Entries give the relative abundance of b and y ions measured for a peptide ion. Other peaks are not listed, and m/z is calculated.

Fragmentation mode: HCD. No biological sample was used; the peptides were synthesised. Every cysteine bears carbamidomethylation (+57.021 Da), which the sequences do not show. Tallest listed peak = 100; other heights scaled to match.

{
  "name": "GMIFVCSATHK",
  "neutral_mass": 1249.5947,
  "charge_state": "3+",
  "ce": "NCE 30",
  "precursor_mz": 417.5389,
  "mz": [703.319, 802.388, 543.289, 147.113, 284.172, 475.232, 189.069, 949.456, 401.697, 352.163, 385.219, 456.257, 531.774, 302.153],
  "intensity": [100, 62, 34, 30, 24, 24, 22, 21, 18, 14, 14, 11, 6, 6],
  "ann": ["y6", "y7", "y5", "y1", "y2", "y8 2+", "b2", "y8", "y7 2+", "y6 2+", "y3", "y4", "y9 2+", "b3"]
}

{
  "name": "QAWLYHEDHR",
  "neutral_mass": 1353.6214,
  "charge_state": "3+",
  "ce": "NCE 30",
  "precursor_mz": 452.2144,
  "mz": [312.178, 347.157, 556.247, 428.688, 175.119, 693.306, 485.230, 856.370, 578.270, 427.205, 969.454, 613.789, 200.103, 386.182],
  "intensity": [100, 47, 33, 28, 26, 25, 24, 14, 14, 10, 4, 2, 2, 1],
  "ann": ["y2", "y5 2+", "y4", "y6 2+", "y1", "y5", "y7 2+", "y6", "y8 2+", "y3", "y7", "y9 2+", "b2", "b3"]
}

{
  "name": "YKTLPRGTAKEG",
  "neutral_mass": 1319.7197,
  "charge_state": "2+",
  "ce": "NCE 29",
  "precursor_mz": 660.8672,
  "mz": [1029.569, 623.351, 815.437, 292.166, 558.830, 579.336, 928.521, 1116.652, 393.213, 988.557, 506.297, 333.177, 515.288],
  "intensity": [100, 66, 58, 48, 32, 30, 23, 16, 15, 14, 10, 9, 7],
  "ann": ["y10", "b11 2+", "y8", "b2", "b10 2+", "y11 2+", "y9", "b10", "b3", "b9", "b4", "y3", "y10 2+"]
}

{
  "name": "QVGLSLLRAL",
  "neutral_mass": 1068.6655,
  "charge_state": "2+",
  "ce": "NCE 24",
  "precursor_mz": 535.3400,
  "mz": [672.440, 842.546, 472.324, 228.134, 585.408, 359.240, 398.240, 785.524, 469.793, 203.139, 285.156, 941.614, 132.102, 421.777, 434.274, 336.724, 485.272, 471.311, 393.266, 711.440, 598.356, 867.541],
  "intensity": [100, 95, 35, 31, 30, 20, 8, 7, 6, 6, 6, 5, 4, 3, 3, 2, 2, 2, 2, 2, 2, 1],
  "ann": ["y6", "y8", "y4", "b2", "y5", "y3", "b4", "y7", "b9 2+", "y2", "b3", "y9", "y1", "y8 2+", "b8 2+", "y6 2+", "b5", "y9 2+", "y7 2+", "b7", "b6", "b8"]
}